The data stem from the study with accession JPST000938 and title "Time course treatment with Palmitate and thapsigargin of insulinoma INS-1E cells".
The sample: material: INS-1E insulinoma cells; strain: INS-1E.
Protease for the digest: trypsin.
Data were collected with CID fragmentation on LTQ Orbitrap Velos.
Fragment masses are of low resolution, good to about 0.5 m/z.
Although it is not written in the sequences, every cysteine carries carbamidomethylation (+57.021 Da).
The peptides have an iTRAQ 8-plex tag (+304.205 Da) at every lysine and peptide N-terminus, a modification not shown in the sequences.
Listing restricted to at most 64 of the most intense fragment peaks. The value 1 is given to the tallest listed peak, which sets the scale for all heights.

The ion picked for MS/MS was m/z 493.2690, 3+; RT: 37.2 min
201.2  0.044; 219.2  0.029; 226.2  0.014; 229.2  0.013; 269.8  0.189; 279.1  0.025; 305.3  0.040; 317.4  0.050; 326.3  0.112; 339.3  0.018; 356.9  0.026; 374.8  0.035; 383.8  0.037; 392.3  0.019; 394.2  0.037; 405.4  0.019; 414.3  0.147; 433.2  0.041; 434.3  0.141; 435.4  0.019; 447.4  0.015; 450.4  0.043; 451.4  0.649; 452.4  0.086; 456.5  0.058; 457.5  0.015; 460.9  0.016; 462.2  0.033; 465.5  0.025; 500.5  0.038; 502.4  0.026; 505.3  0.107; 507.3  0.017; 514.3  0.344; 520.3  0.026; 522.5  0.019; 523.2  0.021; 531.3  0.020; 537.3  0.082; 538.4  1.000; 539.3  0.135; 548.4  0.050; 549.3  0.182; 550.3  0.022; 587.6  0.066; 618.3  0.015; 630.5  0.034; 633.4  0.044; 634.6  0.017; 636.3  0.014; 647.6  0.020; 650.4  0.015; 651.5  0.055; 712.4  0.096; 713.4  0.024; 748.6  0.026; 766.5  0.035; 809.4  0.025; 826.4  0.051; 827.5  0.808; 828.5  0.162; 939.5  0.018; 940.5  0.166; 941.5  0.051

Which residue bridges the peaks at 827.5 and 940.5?
For a gap of 113.0, the match is leucine or isoleucine (L/I), with residue mass 113.1.

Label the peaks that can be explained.
451.4 -> y_1; 538.4 -> y_2; 269.8 -> y_2^2; 651.5 -> y_3; 326.3 -> y_3^2; 766.5 -> y_4; 383.8 -> y_4^2; 465.5 -> y_5^2; 434.3 -> b_1; 549.3 -> b_2; 712.4 -> b_3; 827.5 -> b_4; 414.3 -> b_4^2; 940.5 -> b_5; 514.3 -> b_6^2; 520.3 -> y_2-H2O; 633.4 -> y_3-H2O; 809.4 -> b_4-H2O; 505.3 -> b_6-H2O^2; 435.4 -> b_1 13C; 452.4 -> y_1 13C; 539.3 -> y_2 13C; 550.3 -> b_2 13C; 634.6 -> y_3-H2O 13C; 713.4 -> b_3 13C; 828.5 -> b_4 13C; 941.5 -> b_5 13C

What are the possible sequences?
EDYDLSK
How sure: near certain

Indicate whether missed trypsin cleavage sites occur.
None were missed.

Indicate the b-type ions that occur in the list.
b1, b2, b3, b4, b5 and b6.

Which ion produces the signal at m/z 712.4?
The peak at m/z 712.4 belongs to b_3, i.e. the first 3 residues (EDY), charge 1+.

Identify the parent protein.
Secretogranin-3 (Scg3, P47868, Rattus norvegicus), residues 432 to 438.